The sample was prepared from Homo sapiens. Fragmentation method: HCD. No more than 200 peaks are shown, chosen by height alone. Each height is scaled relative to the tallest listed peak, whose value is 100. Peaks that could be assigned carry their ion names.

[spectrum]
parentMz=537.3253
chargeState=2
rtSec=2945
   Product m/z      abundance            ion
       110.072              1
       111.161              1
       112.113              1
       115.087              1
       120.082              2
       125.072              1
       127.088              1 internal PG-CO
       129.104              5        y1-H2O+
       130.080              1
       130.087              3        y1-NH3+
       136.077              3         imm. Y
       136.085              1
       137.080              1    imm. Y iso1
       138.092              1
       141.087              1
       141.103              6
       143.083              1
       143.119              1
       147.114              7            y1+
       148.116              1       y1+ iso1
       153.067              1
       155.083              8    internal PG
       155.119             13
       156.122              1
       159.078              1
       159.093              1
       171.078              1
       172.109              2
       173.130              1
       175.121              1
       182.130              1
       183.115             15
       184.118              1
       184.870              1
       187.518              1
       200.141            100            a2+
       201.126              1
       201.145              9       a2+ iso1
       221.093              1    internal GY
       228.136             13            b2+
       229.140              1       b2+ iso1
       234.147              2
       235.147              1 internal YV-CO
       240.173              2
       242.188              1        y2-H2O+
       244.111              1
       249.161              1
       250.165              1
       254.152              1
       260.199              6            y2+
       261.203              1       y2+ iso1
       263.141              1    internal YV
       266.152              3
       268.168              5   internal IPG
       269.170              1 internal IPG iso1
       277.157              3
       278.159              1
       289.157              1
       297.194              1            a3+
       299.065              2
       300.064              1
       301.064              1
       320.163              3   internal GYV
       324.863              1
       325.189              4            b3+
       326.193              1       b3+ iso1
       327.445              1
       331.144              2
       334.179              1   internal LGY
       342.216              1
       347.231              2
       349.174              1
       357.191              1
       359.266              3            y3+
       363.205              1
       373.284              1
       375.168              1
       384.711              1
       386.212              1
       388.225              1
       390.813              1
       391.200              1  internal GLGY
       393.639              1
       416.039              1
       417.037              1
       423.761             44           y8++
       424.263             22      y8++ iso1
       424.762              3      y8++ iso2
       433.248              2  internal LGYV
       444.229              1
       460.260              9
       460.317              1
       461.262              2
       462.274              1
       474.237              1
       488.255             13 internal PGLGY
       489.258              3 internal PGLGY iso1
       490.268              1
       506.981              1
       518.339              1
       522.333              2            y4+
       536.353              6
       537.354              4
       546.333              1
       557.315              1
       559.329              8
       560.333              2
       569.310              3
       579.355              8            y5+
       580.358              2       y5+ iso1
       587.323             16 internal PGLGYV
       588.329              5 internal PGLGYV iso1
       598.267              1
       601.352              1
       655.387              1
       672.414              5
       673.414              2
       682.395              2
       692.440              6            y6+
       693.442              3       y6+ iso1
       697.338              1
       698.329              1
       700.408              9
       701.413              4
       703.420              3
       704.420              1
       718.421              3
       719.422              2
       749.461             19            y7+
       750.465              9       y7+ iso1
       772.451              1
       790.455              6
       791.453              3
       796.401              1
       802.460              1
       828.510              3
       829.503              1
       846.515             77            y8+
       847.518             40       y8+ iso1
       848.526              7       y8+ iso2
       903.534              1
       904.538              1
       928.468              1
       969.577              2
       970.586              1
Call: NIPGLGYVLK (99%)
Modifications: none; Error: +7.4 ppm; Measured neutral mass: 1072.636 Da